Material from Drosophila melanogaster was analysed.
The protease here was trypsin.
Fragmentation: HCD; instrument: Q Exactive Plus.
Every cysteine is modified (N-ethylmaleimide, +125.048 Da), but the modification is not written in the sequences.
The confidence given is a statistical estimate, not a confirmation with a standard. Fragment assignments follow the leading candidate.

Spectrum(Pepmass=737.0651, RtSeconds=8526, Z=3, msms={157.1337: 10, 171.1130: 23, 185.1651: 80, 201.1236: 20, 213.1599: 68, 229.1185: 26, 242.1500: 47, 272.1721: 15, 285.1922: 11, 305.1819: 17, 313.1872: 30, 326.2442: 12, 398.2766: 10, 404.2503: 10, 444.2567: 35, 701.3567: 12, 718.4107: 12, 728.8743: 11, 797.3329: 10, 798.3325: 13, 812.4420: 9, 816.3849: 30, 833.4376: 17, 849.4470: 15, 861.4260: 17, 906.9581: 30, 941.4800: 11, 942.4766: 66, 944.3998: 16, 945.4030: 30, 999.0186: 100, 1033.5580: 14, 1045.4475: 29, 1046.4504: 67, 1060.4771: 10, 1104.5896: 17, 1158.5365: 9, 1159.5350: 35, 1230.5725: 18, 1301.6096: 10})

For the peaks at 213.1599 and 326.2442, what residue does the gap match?
Here the gap is 113.0843, a match for leucine or isoleucine (L/I) with its residue mass of 113.0841.

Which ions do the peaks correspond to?
999.0186 -> y19++; 185.1651 -> a2+; 213.1599 -> b2+; 942.4766 -> y18++; 906.9581 -> y17++; 229.1185 -> int(DL); 201.1236 -> y2-NH3+; 833.4376 -> y8+; 305.1819 -> y3+; 1104.5896 -> y11+; 849.4470 -> y16++; 1033.5580 -> y10+; 718.4107 -> y7+; 326.2442 -> b3+; 728.8743 -> y14++; 404.2503 -> y4+

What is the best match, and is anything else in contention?
1. VLLADLQSHQASIDSVQVSAK | 0.99
Likely co-fragmented peptide: GLAALTFDEDYQK, charge 2, m/z 735.86; its peaks: 171.1130 -> b2+; 242.1500 -> b3+; 313.1872 -> b4+; 797.3329 -> y6+; 944.3998 -> y7+; 1045.4475 -> y8+; 1158.5365 -> y9+